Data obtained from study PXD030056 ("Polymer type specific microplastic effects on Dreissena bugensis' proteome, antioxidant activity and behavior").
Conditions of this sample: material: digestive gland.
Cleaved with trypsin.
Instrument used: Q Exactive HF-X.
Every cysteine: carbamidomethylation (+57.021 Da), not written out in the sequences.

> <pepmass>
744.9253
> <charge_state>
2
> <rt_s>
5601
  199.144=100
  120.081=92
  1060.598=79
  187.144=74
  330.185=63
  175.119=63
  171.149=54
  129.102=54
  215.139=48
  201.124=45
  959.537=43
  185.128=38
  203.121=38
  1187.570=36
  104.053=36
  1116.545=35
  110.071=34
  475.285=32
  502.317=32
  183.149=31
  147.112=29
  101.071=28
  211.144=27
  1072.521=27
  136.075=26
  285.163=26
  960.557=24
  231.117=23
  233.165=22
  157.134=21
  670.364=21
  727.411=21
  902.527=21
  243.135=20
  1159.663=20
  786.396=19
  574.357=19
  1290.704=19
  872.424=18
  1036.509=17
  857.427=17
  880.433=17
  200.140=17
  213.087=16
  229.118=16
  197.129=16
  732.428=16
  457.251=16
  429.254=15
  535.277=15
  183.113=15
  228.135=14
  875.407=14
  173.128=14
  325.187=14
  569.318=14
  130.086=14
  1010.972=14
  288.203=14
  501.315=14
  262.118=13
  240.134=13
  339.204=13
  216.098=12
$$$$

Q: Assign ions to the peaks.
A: y1 at 147.112, y5 at 475.285, y6 at 574.357, y10 at 902.527, y11 at 959.537, y12 at 1060.598, y13 at 1159.663, y14 at 1290.704, b2 at 199.144, b3 at 330.185, b4 at 429.254, y1-H2O at 129.102, y1-NH3 at 130.086, b6-H2O at 569.318, a2 at 171.149, int(TGG) at 216.098, imm(M) at 104.053

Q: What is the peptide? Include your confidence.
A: VVMVTGGTGLVGSAIK (confident)

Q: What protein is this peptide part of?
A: GDP-L-fucose synthase (DPMN_046022, A0A9D4D7M2, Dreissena polymorpha), residues 6 to 21.

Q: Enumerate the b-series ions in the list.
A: b2, b3 and b4.

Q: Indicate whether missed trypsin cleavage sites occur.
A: None.